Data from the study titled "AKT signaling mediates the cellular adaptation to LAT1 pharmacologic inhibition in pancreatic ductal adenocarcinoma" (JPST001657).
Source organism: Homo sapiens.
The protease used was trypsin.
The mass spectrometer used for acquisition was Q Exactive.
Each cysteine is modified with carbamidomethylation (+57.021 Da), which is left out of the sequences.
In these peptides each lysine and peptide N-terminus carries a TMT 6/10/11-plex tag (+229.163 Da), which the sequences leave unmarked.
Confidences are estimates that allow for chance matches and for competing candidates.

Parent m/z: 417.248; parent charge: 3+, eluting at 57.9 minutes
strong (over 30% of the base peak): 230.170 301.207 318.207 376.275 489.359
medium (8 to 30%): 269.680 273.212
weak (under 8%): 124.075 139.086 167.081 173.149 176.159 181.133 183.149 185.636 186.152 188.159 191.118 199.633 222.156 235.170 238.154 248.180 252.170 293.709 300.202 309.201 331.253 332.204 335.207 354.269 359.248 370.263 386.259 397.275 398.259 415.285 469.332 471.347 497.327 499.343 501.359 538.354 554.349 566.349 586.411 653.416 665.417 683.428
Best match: APVS(ph)PLK [0.99]
Share of listed intensity explained: 56%
Cleavages seen: 6 of 6
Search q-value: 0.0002
Protein match: Ribosomal protein S6 kinase beta-2 (RPS6KB2, Q9UBS0)
Residues: 420-426
Precursor neutral mass: 1248.722 Da
Peaks accounted for:
- intact tag, 230.170
- a1, 273.212
- y3^2, 293.709
- b1, 301.207
- y1-NH3, 359.248
- a2, 370.263
- y1, 376.275
- b2, 398.259
- a3, 469.332
- y2-H2O, 471.347
- y2, 489.359
- b3, 497.327
- b4-H3PO4, 566.349
- y3, 586.411